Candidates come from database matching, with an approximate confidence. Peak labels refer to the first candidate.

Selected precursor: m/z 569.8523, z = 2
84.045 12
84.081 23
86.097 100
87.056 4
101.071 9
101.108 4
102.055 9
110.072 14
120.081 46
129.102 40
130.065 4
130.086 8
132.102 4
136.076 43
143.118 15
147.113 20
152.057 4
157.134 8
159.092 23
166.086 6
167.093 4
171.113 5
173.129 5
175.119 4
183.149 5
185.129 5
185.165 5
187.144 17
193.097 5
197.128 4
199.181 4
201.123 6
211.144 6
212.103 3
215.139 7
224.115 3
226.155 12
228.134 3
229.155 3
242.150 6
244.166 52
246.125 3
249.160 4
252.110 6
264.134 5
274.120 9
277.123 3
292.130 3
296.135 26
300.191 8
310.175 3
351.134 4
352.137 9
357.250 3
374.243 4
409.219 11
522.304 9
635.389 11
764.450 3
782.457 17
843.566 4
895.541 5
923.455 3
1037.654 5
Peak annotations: 147.113 (y1) | 244.166 (y2) | 357.250 (y3) | 201.123 (b2) | 782.457 (b7) | 895.541 (b8) | 129.102 (y1-H2O) | 130.086 (y1-NH3) | 226.155 (y2-H2O) | 173.129 (a2) | 84.045 (imm(Q-NH3)) | 84.081 (imm(K-NH3)) | 86.097 (imm(L/I)) | 101.071 (imm(Q)) | 101.108 (imm(K))
Top candidate: SLRQISPIPK, 0.90
Elemental formula: C51H91N15O14; Monoisotopic mass: 1137.6870 Da; Precursor error: +2.7 ppm; Species: Mus musculus; Measured neutral mass: 1137.690 Da; Order taken from the database: S1-L2, R3-P7

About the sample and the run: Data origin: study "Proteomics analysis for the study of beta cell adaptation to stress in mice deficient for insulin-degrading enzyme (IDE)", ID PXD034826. Sample: Mus musculus. Conditions of this sample: strain: NOD; material: pancreatic islets. Protease for the digest: trypsin. Recorded on timsTOF. Where isotope peaks gave a fragment's charge, it was converted to its singly charged m/z.